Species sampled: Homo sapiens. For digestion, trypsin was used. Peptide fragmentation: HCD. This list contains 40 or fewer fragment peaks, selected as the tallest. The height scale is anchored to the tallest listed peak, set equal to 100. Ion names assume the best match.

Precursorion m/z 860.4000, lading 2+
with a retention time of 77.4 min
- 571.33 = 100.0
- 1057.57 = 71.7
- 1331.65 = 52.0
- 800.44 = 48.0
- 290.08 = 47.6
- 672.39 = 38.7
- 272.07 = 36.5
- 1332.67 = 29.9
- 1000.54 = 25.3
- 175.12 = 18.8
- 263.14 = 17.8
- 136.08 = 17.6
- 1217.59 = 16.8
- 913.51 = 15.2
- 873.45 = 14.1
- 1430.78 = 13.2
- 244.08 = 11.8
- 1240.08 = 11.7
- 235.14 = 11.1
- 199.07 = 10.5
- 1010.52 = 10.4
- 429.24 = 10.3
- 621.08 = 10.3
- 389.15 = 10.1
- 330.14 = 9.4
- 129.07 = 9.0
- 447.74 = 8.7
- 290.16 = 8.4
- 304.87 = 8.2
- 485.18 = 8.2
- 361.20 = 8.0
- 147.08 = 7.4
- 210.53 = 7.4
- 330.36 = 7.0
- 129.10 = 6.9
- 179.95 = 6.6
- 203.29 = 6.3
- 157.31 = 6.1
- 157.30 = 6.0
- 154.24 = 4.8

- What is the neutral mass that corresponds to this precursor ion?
  From (m/z − 1.00728) × 2 we get 1718.785 Da.

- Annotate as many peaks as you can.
  175.12 = y1, 272.07 = b2-H2O, 290.08 = b2, 361.20 = y2, 389.15 = b3, 485.18 = b4-H2O, 571.33 = y4, 672.39 = y5, 800.44 = y6, 913.51 = y7, 1000.54 = y8, 1057.57 = y9, 1217.59 = y10, 1331.65 = y11

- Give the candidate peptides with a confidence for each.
  1. EC[+57.0215]VNC[+57.0215]GSIQTPLWR, 0.99

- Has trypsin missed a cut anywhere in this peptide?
  None were missed.

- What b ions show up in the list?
  b2 and b3.